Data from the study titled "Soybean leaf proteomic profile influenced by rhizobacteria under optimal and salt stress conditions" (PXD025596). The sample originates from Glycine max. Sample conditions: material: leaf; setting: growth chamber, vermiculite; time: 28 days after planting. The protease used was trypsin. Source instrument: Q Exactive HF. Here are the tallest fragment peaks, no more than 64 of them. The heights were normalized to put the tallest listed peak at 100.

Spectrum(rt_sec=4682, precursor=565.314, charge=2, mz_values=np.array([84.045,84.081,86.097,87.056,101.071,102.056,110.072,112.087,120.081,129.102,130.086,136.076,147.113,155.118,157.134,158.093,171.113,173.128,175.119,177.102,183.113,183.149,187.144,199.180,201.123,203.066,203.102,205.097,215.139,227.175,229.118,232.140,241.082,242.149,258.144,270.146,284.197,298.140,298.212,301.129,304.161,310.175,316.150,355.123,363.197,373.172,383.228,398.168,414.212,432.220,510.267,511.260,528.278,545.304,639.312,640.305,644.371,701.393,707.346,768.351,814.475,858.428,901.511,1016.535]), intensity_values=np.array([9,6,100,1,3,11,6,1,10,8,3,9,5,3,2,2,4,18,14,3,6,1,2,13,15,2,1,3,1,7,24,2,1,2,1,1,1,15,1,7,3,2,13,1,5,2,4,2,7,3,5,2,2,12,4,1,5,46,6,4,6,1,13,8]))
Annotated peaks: immonium E-18 = 84.045, immonium L/I = 86.097, immonium Q = 101.071, immonium E = 102.056, immonium R-17 = 112.087, y1-17 = 158.093, int. IG = 171.113, y1 = 175.119, a2 = 201.123, int. DS = 203.066, b2 = 229.118, int. LQ = 242.149, int. SIG = 258.144, b3-18 = 298.140, y2 = 304.161, b3 = 316.150, int. DSIG = 373.172, y3-18 = 414.212, y3 = 432.220, y4-17 = 528.278, y4 = 545.304, y5 = 644.371, y6 = 701.393, y7 = 814.475, y8 = 901.511, y9 = 1016.535
Interpretation: IDSIGVLQER
Est. probability: 0.99
Runners-up: none
Monoisotopic mass: 1128.6139 Da | Matched intensity: 67% | Backbone bonds with an ion: 9 of 9 | Precursor neutral mass: 1128.613 Da
Likely interfering peptide: YHLPGETEEEFSTR, 3+, precursor 565.59. Ions: b2 = 301.129, y3 = 363.197, y4 = 510.267, y5 = 639.312, y6 = 768.351